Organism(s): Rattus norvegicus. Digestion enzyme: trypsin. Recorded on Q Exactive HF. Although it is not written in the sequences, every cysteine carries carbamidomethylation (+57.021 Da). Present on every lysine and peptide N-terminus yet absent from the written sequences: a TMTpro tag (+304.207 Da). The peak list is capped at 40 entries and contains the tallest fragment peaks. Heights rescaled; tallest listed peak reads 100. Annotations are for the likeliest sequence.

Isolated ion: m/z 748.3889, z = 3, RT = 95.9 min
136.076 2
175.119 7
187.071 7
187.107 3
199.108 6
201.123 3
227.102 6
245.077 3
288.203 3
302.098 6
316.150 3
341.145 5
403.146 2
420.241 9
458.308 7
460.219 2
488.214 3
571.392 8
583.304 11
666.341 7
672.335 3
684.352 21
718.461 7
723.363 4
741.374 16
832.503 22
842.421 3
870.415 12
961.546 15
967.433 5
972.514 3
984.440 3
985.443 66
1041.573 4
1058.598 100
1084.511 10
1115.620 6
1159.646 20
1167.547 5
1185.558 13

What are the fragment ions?
175.119: y1+ +R
288.203: y2+ +L
458.308: y4+ +AV
571.392: y5+ +L
718.461: y6+ +F
832.503: y7+ +N
961.546: y8+ +E
1058.598: y9+ +P
1159.646: y10+ +T
420.241: b1+ +D
583.304: b2+ +Y
684.352: b3+ +T
741.374: b4+ +G
870.415: b5+ +E
985.443: b6+ +D
1084.511: b7+ +V
1185.558: b8+ +T
1041.573: y9-NH3+
666.341: b3-H2O+
723.363: b4-H2O+
967.433: b6-H2O+
1167.547: b8-H2O+
842.421: a5+
187.071: internal-GE
199.108: internal-TP
201.123: internal-VT
227.102: internal-PE
245.077: internal-ED
302.098: internal-GED
316.150: internal-DVT
341.145: internal-PEN
403.146: internal-TGED
488.214: internal-PENF
672.335: internal-PENFLA
136.076: imm(Y)

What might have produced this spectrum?
DYTGEDVTPENFLAVLR
Certainty: 0.99